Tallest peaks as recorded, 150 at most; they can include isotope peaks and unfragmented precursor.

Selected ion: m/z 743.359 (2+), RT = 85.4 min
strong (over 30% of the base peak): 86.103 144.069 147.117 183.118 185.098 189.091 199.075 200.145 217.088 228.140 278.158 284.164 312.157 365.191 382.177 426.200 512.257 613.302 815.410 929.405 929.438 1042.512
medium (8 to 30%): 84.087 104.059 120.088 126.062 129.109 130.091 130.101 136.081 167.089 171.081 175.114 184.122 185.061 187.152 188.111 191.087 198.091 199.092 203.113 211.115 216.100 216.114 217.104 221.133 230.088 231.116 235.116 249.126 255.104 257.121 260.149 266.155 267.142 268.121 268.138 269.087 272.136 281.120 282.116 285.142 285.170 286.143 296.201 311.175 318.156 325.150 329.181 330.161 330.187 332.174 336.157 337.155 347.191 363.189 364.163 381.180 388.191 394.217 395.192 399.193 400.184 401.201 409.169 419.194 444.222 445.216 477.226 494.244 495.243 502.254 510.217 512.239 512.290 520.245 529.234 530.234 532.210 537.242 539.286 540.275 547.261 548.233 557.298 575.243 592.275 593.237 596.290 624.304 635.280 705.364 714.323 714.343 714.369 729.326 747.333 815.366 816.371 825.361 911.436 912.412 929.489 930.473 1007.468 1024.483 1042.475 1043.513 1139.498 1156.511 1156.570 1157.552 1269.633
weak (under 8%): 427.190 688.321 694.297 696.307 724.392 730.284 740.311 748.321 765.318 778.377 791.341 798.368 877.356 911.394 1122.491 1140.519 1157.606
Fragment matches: 147.117 y1; 278.158 y2; 365.191 y3; 512.257 y4; 613.302 y5; 714.343 y6; 815.410 y7; 929.438 y8; 1042.512 y9; 1156.570 y10; 1269.633 y11; 217.088 b2; 330.161 b3; 444.222 b4; 557.298 b5; 130.091 y1-NH3; 260.149 y2-H2O; 347.191 y3-H2O; 494.244 y4-H2O; 596.290 y5-NH3; 798.368 y7-NH3; 399.193 y7-H2O++; 911.436 y8-H2O; 912.412 y8-NH3; 1024.483 y9-H2O; 1139.498 y10-NH3; 199.075 b2-H2O; 312.157 b3-H2O; 426.200 b4-H2O; 427.190 b4-NH3; 539.286 b5-H2O; 540.275 b5-NH3; 189.091 a2; 311.175 int TLN-H2O; 329.181 int TLN; 336.157 int TFS; 337.155 int TFS isotope; 1043.513 y9 isotope; 1140.519 y10-NH3 isotope
Top hit: DTLNLNTTTFSMK
Est. probability: 0.99
Not ruled out: -
Molecular formula: C63H104N16O23S
Calculated monoisotopic mass: 1484.7181 Da
Matched intensity: 37%
Bond coverage: 11 of 12
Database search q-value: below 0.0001
Protein's organism: Helicobacter pylori
Neutral mass: 1484.703 Da

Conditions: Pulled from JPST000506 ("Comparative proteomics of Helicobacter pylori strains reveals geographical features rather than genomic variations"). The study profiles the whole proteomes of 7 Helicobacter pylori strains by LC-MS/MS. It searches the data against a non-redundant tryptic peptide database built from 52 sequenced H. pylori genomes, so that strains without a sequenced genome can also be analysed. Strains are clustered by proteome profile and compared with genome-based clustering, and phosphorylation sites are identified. The peptides come from proteins digested with trypsin.